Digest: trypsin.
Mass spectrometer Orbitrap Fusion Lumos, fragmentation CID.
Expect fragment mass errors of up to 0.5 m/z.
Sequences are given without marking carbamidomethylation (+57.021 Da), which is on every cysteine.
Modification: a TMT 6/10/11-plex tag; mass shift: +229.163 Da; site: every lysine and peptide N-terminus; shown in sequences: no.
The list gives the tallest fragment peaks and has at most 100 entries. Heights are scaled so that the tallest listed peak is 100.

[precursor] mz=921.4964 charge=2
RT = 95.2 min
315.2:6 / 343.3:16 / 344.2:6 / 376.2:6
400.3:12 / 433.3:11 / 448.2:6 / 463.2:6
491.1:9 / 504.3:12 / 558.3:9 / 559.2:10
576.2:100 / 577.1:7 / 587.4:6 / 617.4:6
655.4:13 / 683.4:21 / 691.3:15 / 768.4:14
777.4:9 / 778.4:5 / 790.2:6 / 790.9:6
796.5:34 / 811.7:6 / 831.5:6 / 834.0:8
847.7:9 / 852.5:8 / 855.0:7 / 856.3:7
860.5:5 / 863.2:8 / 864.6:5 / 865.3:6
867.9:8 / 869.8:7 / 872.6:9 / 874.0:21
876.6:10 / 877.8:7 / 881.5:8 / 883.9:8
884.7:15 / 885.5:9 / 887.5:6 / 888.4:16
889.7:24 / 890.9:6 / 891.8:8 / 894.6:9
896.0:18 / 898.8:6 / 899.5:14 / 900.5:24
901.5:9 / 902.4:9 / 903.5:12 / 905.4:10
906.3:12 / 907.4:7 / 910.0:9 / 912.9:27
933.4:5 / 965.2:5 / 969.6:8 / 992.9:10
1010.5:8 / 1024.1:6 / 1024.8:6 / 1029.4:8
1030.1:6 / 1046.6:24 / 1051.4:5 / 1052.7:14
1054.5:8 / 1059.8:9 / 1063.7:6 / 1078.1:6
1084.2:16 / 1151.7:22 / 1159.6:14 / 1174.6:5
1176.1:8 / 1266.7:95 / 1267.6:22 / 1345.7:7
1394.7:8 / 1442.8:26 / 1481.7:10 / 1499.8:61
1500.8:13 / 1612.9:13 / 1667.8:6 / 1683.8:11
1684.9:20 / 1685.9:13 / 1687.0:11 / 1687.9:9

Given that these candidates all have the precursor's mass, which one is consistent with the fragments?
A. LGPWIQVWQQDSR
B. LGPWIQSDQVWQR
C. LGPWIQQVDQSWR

The answer is LGPWIQQVDQSWR, option C. The number of matched b and y ions is 11 for A, 11 for B and 19 for C.

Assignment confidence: almost certain, 99%
Peak labels:
315.2,a1+
343.3,b1+
400.3,b2+
448.2,y3+
558.3,y4-H2O+
576.2,y4+
577.1,y4+ isotope
655.4,a4+
683.4,b4+
691.3,y5+
796.5,b5+
900.5,y7-H2O+
901.5,y7-H2O+ isotope
1046.6,y8+
1052.7,b7+
1151.7,b8+
1159.6,y9+
1266.7,b9+
1267.6,b9+ isotope
1345.7,y10+
1394.7,b10+
1442.8,y11+
1481.7,b11+ or y12-H2O+
1499.8,y12+
1500.8,y12+ isotope
1667.8,b12+